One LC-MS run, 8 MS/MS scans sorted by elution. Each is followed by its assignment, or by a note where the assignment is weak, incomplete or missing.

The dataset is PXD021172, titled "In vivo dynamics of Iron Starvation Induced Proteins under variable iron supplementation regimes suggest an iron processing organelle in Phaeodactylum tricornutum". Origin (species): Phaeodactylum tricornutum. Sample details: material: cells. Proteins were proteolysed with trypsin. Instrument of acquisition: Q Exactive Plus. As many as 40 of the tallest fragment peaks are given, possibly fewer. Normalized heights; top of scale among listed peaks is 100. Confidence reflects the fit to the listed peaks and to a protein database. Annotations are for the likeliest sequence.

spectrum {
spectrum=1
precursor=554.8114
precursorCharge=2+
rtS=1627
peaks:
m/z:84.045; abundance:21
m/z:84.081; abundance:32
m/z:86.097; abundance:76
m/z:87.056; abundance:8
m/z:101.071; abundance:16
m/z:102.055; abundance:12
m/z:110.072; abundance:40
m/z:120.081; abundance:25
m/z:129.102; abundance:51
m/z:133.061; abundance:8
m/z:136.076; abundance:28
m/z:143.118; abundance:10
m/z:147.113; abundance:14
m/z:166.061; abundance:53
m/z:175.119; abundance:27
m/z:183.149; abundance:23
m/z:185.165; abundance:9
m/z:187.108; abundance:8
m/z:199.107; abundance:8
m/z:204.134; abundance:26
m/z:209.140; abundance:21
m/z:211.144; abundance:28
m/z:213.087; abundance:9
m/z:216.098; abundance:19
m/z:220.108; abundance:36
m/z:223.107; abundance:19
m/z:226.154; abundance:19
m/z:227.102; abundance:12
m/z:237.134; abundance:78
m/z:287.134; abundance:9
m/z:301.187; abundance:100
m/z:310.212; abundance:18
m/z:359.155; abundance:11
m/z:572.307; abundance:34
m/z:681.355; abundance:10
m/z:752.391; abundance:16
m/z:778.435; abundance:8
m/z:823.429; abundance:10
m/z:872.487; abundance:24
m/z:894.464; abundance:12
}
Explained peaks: no ion series assigned
Likeliest peptide: no confident match

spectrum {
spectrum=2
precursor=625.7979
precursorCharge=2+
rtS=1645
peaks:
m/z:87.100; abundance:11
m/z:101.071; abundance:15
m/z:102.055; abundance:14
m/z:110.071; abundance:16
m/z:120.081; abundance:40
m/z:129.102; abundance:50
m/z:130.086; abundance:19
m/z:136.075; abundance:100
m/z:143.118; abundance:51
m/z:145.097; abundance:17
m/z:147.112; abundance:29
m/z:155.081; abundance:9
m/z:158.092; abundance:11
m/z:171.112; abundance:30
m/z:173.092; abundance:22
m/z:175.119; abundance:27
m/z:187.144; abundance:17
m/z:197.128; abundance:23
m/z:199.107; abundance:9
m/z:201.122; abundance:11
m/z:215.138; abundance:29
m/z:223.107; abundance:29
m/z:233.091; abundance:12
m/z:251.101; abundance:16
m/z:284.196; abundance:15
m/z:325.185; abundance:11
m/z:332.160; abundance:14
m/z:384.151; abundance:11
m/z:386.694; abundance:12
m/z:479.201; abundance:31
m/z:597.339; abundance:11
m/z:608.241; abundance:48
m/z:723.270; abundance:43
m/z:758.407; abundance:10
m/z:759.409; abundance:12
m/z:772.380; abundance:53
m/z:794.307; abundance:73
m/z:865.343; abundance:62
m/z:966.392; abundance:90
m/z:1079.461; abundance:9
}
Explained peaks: immonium E = 102.055, y1-H2O = 129.102, y1-NH3 = 130.086, immonium Y = 136.075, y1 = 147.112, a2 = 223.107, b2-H2O = 233.091, b2 = 251.101, b3-H2O = 332.160, y6(2+) = 386.694, y6 = 772.380
Likeliest peptide: YSVEPDNIE(+57.02)K, 0.20; else YSVEPD(+57.02)NIEK, 0.20
The site of the modification is ambiguous.

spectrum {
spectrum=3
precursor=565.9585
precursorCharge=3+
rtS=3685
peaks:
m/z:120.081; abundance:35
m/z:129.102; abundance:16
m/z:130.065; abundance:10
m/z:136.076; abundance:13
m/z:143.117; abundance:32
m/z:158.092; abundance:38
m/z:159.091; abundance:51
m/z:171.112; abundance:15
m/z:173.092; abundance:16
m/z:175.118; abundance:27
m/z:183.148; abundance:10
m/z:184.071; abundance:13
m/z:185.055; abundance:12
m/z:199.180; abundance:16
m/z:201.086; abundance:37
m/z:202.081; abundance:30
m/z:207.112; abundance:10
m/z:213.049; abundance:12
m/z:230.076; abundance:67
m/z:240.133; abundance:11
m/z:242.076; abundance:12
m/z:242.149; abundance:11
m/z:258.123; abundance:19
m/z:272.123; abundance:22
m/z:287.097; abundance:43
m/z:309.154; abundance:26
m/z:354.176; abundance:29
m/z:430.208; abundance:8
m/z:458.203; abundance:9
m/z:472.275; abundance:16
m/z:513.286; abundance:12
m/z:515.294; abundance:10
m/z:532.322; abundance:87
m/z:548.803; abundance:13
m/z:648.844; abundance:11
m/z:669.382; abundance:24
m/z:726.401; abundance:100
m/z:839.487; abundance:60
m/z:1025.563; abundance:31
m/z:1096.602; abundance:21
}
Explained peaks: immonium F = 120.081, internal-GI-CO = 143.117, y1-NH3 = 158.092, immonium W = 159.091, internal-GI = 171.112, internal-AE-CO = 173.092, y1 = 175.118, internal-AE = 201.086, a2 = 202.081, b2 = 230.076, internal-GIA = 242.149, internal-AW = 258.123, internal-AEA = 272.123, b3 = 287.097, internal-AEAW = 458.203, y8(2+) = 513.286, y4-NH3 = 515.294, y4 = 532.322, y9(2+) = 548.803, y11(2+) = 648.844, y5 = 669.382, y6 = 726.401, y7 = 839.487, y8 = 1025.563, y9 = 1096.602
Likeliest peptide: (+57.02)-GDGIAEAWLGHPIFR, 0.55; else GD(+57.02)GIAEAWLGHPIFR, 0.15
The site of the modification is ambiguous.

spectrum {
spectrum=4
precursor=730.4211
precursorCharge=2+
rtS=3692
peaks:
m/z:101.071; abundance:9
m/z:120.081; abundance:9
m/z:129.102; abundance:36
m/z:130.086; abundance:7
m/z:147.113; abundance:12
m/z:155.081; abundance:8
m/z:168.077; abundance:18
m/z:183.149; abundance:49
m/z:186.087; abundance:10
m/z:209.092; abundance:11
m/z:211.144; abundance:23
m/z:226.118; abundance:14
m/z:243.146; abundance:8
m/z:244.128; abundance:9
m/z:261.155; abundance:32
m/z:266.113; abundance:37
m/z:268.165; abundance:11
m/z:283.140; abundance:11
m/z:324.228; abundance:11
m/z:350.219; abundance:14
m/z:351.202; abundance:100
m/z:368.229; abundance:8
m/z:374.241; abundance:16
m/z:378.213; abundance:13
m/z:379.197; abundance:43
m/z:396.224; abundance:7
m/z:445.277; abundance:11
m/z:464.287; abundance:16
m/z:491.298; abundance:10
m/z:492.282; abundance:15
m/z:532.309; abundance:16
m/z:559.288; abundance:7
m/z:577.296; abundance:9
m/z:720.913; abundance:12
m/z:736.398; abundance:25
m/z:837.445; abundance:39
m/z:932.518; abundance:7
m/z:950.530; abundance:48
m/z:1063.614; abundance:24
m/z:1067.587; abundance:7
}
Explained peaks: a1 = 101.071, immonium F = 120.081, y1-H2O = 129.102, y1-NH3 = 130.086, y1 = 147.113, internal-GP = 155.081, b2-H2O = 168.077, internal-PI-CO = 183.149, b2 = 186.087, internal-PI = 211.144, y2-H2O = 243.146, y2-NH3 = 244.128, y2 = 261.155, b3-NH3 = 266.113, internal-GPI = 268.165, b3 = 283.140, internal-PII = 324.228, a4 = 368.229, y3 = 374.241, b4-H2O = 378.213, b4-NH3 = 379.197, b4 = 396.224, y4 = 445.277, b5-H2O = 491.298, b5-NH3 = 492.282, y5 = 532.309, parent-H2O(2+) = 720.913, y7 = 736.398, y8 = 837.445, y9-H2O = 932.518, y9 = 950.530, y10 = 1063.614, b11-H2O = 1067.587
Likeliest peptide: QGPIILTGFSALNK selected as M+1, 0.99
Theoretical neutral mass: 1457.8242 Da; Explained intensity: 78%; Taxon: Phaeodactylum tricornutum

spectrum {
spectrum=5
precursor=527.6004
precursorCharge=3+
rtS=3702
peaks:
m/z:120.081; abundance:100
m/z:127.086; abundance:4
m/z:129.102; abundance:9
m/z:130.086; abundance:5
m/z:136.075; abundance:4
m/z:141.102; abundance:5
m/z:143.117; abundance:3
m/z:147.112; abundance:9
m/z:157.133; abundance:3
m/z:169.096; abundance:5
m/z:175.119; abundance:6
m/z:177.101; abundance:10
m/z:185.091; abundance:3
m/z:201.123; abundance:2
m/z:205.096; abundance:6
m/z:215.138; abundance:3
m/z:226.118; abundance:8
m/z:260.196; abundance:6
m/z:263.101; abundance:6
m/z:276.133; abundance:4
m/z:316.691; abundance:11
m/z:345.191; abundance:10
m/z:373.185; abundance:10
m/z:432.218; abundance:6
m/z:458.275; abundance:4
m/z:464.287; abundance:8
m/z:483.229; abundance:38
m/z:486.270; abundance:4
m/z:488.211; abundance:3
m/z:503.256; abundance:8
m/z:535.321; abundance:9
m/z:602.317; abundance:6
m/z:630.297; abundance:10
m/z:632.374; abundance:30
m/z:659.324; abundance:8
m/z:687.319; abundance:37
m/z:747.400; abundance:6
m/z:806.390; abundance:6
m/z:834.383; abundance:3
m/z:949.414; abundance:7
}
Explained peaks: immonium F = 120.081, y1-H2O = 129.102, y1-NH3 = 130.086, internal-PA-CO = 141.102, y1 = 147.112, internal-PA = 169.096, internal-FG-CO = 177.101, internal-FG = 205.096, internal-PAG = 226.118, y2 = 260.196, internal-DF = 263.101, internal-AGF = 276.133, y6(2+) = 316.691, internal-PAGF = 373.185, y4 = 464.287, b4 = 483.229, internal-PAGFL = 486.270, y5 = 535.321, b5 = 630.297, y6 = 632.374, a6 = 659.324, b6 = 687.319, y7 = 747.400, a7 = 806.390, b7 = 834.383, b8 = 949.414
Likeliest peptide: (+57.02)-RPGDFGFDPAGFLK, 0.55; else RPGD(+57.02)FGFDPAGFLK, 0.15
The site of the modification is ambiguous.

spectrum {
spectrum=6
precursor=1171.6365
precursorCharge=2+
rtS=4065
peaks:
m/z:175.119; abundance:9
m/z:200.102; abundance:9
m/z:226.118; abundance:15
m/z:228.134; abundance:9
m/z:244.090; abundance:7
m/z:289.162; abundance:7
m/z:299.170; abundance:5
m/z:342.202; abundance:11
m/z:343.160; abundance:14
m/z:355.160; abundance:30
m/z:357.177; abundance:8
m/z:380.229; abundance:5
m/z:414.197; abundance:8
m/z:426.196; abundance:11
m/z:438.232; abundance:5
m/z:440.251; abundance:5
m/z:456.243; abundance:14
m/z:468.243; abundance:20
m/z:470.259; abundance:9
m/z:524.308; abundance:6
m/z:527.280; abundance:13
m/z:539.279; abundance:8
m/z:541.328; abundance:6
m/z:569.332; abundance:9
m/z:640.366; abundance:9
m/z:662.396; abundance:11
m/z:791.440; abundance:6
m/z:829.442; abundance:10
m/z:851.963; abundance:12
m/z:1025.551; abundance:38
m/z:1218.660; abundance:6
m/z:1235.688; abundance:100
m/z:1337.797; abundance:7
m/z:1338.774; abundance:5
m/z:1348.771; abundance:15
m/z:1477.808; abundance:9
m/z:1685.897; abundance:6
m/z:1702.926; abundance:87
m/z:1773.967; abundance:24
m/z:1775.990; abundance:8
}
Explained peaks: y1 = 175.119, internal-PQ = 226.118, internal-IN = 228.134, y2 = 289.162, internal-AGVA = 299.170, b3 = 342.202, internal-DAGV = 343.160, internal-PQE = 355.160, internal-LDAG = 357.177, internal-APQE = 426.196, internal-PQEI = 468.243, b5 = 470.259, b6 = 569.332, b7 = 640.366, y5 = 662.396, y6 = 791.440, y14(2+) = 851.963, y8 = 1025.551, y10-NH3 = 1218.660, y10 = 1235.688, y11 = 1348.771, y12 = 1477.808, y14-NH3 = 1685.897, y14 = 1702.926, y15 = 1773.967
Likeliest peptide: LLDAGVAPQEIPLPHEFLINR, 0.90
Theoretical neutral mass: 2341.2794 Da; Error: -8.9 ppm; Explained intensity: 81%; Taxon: Phaeodactylum tricornutum

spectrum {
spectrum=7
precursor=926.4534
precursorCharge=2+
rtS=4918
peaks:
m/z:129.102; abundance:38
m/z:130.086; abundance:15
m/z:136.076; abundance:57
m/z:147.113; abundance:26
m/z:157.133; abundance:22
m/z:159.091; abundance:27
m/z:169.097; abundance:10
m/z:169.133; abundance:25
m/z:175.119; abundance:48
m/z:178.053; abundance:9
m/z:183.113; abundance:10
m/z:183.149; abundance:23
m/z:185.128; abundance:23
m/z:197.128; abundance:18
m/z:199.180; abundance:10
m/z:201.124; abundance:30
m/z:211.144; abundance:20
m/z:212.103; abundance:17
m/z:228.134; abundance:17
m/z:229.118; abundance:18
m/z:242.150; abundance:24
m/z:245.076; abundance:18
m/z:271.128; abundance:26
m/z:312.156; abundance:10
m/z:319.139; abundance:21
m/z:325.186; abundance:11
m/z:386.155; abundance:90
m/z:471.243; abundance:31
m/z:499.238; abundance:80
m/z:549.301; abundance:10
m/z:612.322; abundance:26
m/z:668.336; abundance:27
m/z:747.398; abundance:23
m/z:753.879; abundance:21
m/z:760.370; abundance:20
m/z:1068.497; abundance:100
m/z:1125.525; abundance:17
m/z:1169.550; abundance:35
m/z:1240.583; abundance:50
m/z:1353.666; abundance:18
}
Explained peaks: internal-LA-CO = 157.133, y1 = 175.119, internal-LA = 185.128, internal-DL-CO = 201.124, internal-DL = 229.118, internal-ED = 245.076, b2 = 271.128, b3 = 386.155, a4 = 471.243, b4 = 499.238, b5 = 612.322, y6 = 668.336, y10 = 1068.497, y11 = 1169.550, y12 = 1240.583, y13 = 1353.666
Likeliest peptide: (+27.99)-IEDLLATPSTDTFSSAR, 0.85
Theoretical neutral mass: 1850.8898 Da; Error: +1.3 ppm; Explained intensity: 57%; Taxon: Phaeodactylum tricornutum

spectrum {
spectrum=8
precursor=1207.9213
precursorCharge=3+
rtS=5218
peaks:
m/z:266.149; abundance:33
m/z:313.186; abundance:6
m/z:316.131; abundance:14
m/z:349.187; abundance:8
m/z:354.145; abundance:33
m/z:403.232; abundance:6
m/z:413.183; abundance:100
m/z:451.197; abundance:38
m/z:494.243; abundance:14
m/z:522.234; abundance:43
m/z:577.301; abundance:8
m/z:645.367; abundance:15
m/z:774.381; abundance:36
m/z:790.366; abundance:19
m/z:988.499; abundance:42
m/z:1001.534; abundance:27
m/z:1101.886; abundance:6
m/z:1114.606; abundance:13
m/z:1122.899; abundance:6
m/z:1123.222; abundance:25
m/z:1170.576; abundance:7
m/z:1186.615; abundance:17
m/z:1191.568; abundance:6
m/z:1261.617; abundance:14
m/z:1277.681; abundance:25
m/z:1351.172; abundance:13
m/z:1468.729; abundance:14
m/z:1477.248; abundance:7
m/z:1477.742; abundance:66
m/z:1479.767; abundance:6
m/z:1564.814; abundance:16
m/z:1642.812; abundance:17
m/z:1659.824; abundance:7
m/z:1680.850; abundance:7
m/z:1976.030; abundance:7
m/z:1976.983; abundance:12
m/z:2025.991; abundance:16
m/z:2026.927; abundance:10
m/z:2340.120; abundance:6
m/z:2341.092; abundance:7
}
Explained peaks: internal-PPA = 266.149, internal-PAM(+15.99) = 316.131, b3 = 354.145, y3 = 403.232, internal-PPAM(+15.99) = 413.183, b4 = 451.197, a5 = 494.243, b5 = 522.234, y5 = 645.367, y8 = 1001.534, y9 = 1114.606, y10 = 1277.681, y27-NH3(2+) = 1468.729, y27(2+) = 1477.248, y13 = 1564.814
Likeliest peptide: C(+39.99)LPPAM(+15.99)PGVTFLSGGISEEDSSIYLNEINKIDR, 0.20; else C(+39.99)LPPAMP(+15.99)GVTFLSGGISEEDSSIYLNEINKIDR, 0.15
The site of the modification is ambiguous.